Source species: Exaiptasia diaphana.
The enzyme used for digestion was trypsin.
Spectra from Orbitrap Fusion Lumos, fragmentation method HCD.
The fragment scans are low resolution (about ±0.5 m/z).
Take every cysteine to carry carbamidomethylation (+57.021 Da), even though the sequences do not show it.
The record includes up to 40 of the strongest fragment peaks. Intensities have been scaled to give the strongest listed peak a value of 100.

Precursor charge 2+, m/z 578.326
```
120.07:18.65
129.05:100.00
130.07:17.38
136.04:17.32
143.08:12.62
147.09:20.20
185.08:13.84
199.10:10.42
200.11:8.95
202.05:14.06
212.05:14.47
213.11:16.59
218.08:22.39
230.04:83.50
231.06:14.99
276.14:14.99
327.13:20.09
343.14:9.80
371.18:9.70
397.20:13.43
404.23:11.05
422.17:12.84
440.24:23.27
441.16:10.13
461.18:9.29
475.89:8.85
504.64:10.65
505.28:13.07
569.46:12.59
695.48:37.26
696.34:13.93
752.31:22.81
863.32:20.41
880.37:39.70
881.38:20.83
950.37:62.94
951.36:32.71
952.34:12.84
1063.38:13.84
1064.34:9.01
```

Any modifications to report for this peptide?
No modifications to list.

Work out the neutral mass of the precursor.
1154.637 Da, from (m/z − 1.00728) × 2.

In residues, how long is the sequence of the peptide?
Length: 9 residues.

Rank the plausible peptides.
1) FKQELLSYK (prob. 0.99)

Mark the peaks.
129.05 = y1-H2O, 136.04 = Imm-Y, 147.09 = y1, 276.14 = b2, 397.20 = y3, 404.23 = b3, 569.46 = precursor-H2O++, 752.31 = y6, 880.37 = y7, 881.38 = y7 iso1